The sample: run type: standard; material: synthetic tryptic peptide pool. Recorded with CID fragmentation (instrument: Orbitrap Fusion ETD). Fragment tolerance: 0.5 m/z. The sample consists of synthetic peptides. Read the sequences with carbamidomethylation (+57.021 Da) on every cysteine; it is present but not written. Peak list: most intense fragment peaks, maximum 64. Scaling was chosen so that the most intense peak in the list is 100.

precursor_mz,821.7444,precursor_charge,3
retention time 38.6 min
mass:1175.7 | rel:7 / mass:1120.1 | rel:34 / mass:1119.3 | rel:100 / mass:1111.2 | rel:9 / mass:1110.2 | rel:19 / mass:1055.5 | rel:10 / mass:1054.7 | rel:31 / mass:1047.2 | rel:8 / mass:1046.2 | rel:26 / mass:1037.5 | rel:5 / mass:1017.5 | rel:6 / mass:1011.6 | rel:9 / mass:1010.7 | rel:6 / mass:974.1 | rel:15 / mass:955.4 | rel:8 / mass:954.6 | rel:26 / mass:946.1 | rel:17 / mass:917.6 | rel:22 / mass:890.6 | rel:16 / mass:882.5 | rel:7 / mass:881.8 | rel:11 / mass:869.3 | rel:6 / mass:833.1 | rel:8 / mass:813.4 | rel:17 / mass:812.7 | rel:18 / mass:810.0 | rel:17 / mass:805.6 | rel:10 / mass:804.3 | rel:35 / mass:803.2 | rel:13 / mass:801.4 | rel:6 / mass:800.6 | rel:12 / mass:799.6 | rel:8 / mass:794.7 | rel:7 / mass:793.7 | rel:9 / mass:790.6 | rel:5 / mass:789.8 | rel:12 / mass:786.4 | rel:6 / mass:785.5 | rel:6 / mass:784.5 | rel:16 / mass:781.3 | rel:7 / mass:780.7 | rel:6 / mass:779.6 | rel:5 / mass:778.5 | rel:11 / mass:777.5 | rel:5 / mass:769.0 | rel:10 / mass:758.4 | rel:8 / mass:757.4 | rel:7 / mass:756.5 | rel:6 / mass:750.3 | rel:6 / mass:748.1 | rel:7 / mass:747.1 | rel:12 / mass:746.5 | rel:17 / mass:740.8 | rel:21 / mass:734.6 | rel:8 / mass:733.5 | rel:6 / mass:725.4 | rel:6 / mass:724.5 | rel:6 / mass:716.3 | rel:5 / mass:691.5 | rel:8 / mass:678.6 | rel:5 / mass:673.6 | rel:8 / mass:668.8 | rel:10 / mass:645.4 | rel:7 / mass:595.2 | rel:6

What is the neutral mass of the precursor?
It comes to 2462.211 Da, via (m/z − 1.00728) × 3.

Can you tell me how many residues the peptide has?
It contains 23 residues.

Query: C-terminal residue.
Lysine, K.

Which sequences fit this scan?
ILESLQDGAAESPYSHLGGIDYK
P(correct): 90%
Other contenders: none

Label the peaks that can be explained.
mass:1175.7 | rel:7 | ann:y22++ / mass:1120.1 | rel:34 | ann:? / mass:1119.3 | rel:100 | ann:y21++ / mass:1111.2 | rel:9 | ann:? / mass:1110.2 | rel:19 | ann:? / mass:1055.5 | rel:10 | ann:? / mass:1054.7 | rel:31 | ann:y20++ / mass:1047.2 | rel:8 | ann:? / mass:1046.2 | rel:26 | ann:? / mass:1037.5 | rel:5 | ann:? / mass:1017.5 | rel:6 | ann:? / mass:1011.6 | rel:9 | ann:? / mass:1010.7 | rel:6 | ann:? / mass:974.1 | rel:15 | ann:? / mass:955.4 | rel:8 | ann:? / mass:954.6 | rel:26 | ann:y18++ or b19-H2O++ / mass:946.1 | rel:17 | ann:? / mass:917.6 | rel:22 | ann:? / mass:890.6 | rel:16 | ann:y17++ / mass:882.5 | rel:7 | ann:? / mass:881.8 | rel:11 | ann:? / mass:869.3 | rel:6 | ann:? / mass:833.1 | rel:8 | ann:y16++ / mass:813.4 | rel:17 | ann:? / mass:812.7 | rel:18 | ann:? / mass:810.0 | rel:17 | ann:? / mass:805.6 | rel:10 | ann:? / mass:804.3 | rel:35 | ann:y15++ / mass:803.2 | rel:13 | ann:? / mass:801.4 | rel:6 | ann:? / mass:800.6 | rel:12 | ann:? / mass:799.6 | rel:8 | ann:b7 / mass:794.7 | rel:7 | ann:? / mass:793.7 | rel:9 | ann:? / mass:790.6 | rel:5 | ann:? / mass:789.8 | rel:12 | ann:? / mass:786.4 | rel:6 | ann:? / mass:785.5 | rel:6 | ann:? / mass:784.5 | rel:16 | ann:? / mass:781.3 | rel:7 | ann:? / mass:780.7 | rel:6 | ann:? / mass:779.6 | rel:5 | ann:? / mass:778.5 | rel:11 | ann:? / mass:777.5 | rel:5 | ann:? / mass:769.0 | rel:10 | ann:y14++ / mass:758.4 | rel:8 | ann:? / mass:757.4 | rel:7 | ann:? / mass:756.5 | rel:6 | ann:? / mass:750.3 | rel:6 | ann:? / mass:748.1 | rel:7 | ann:? / mass:747.1 | rel:12 | ann:? / mass:746.5 | rel:17 | ann:y21+++ / mass:740.8 | rel:21 | ann:? / mass:734.6 | rel:8 | ann:? / mass:733.5 | rel:6 | ann:y13++ / mass:725.4 | rel:6 | ann:? / mass:724.5 | rel:6 | ann:? / mass:716.3 | rel:5 | ann:? / mass:691.5 | rel:8 | ann:? / mass:678.6 | rel:5 | ann:? / mass:673.6 | rel:8 | ann:? / mass:668.8 | rel:10 | ann:y12++ / mass:645.4 | rel:7 | ann:? / mass:595.2 | rel:6 | ann:?